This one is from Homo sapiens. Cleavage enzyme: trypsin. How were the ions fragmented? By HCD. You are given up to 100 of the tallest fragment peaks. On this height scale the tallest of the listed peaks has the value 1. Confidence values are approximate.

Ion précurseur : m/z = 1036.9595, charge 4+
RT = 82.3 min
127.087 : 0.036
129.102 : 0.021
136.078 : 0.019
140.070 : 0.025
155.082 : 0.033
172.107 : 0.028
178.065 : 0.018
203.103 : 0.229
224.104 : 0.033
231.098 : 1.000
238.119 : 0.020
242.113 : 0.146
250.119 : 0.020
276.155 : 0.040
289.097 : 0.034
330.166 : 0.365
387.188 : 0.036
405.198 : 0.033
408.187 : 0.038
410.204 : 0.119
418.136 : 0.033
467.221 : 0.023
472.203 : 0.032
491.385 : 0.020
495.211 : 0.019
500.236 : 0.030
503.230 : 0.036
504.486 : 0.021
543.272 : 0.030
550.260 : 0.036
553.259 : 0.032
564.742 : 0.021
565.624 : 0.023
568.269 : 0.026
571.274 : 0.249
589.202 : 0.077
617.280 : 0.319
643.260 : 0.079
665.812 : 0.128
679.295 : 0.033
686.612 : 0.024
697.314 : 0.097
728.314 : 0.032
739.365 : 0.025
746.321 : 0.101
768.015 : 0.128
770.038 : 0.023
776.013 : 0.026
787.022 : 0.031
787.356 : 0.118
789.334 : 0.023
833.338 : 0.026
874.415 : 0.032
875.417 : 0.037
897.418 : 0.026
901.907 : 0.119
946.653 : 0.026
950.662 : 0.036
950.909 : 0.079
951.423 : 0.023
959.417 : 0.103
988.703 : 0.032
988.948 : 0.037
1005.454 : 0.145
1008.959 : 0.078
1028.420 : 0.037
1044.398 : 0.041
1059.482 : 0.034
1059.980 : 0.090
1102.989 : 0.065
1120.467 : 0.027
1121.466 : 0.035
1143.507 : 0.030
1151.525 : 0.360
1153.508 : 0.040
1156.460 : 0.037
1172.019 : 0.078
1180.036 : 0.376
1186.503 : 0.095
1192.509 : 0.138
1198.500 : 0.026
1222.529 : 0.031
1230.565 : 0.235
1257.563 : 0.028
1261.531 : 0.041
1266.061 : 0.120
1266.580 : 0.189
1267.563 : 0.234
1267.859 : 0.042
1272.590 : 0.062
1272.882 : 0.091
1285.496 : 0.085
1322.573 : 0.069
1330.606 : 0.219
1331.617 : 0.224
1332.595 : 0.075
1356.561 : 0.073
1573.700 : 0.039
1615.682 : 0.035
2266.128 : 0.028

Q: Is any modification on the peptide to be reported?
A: Affirmative: carbamidomethylation on C14.

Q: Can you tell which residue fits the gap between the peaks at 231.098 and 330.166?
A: A gap of 99.068 fits valine (V), residue mass 99.068.

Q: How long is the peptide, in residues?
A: 39 residues.

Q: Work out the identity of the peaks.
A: [(276.155, "y2 +EK"), (405.198, "y3 +E"), (203.103, "y3++"), (617.280, "y5 +PD"), (746.321, "y6 +E"), (874.415, "y7 +K"), (1005.454, "y8 +M"), (503.230, "y8++"), (1120.467, "y9 +D"), (1330.606, "y11 +PL"), (665.812, "y11++"), (1573.700, "y13 +NE"), (787.356, "y13++"), (901.907, "y15++ +TQ"), (959.417, "y16++ +D"), (1008.959, "y17++ +V"), (1059.482, "y18++ +T"), (1102.989, "y19++ +S"), (1151.525, "y20++ +P"), (768.015, "y20+++"), (1180.036, "y21++ +G"), (787.022, "y21+++"), (1230.565, "y22++ +T"), (1266.061, "y23++ +A"), (231.098, "b2 +TE"), (330.166, "b3 +V"), (571.274, "b6 +PGS"), (739.365, "b8 +PA"), (897.418, "b10 +GT"), (129.102, "y1-H2O"), (387.188, "y3-H2O"), (728.314, "y6-H2O"), (950.909, "y16-NH3++"), (1257.563, "y23-NH3++"), (1615.682, "y29-H2O++"), (553.259, "b6-H2O"), (127.087, "int. PG-CO"), (155.082, "int. PG"), (224.104, "int. PGS-H2O"), (242.113, "int. PGS"), (289.097, "int. C[Carbamidomethyl]Q"), (410.204, "int. PGSPA"), (418.136, "int. C[Carbamidomethyl]QE"), (500.236, "int. PSTVD"), (1121.466, "y9 13C"), (1331.617, "y11 13C")]

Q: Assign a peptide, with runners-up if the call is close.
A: TEVPGSPAGTEGNC[Carbamidomethyl]QEATGPSTVDTQNEPLDMKEPDEEK
Chance of being right: 99%

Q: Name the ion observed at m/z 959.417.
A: You are looking at y16++ at m/z 959.417, which corresponds to the last 16 residues (DTQNEPLDMKEPDEEK), charge 2+.

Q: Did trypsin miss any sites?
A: The chain stayed uncut after K33, which makes 1.